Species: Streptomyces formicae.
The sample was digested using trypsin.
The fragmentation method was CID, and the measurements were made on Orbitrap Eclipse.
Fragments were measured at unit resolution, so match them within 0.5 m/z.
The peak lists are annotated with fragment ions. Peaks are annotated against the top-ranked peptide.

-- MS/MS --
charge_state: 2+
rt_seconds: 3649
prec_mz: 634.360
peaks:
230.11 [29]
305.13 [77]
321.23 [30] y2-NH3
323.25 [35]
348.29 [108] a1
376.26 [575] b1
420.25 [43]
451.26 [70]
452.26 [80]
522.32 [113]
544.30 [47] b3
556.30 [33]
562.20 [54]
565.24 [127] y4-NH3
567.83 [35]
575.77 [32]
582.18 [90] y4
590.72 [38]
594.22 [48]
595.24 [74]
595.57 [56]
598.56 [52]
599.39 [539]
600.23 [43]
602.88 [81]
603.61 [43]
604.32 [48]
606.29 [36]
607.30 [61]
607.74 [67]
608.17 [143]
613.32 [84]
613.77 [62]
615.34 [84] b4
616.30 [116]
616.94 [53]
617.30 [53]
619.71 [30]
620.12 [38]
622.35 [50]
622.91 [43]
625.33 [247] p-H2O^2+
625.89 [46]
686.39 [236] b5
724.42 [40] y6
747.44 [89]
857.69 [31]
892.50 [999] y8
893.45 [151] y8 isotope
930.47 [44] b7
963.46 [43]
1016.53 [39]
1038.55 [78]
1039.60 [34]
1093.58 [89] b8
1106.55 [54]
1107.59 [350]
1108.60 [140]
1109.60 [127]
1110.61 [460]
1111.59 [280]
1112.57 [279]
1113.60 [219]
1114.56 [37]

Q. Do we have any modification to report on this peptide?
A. Yes, the peptide bears a TMTpro tag on the N-terminus.

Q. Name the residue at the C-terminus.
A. Residue: arginine (R).

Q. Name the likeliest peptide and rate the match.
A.
1. [TMTpro]-APAAAPFYR | 98%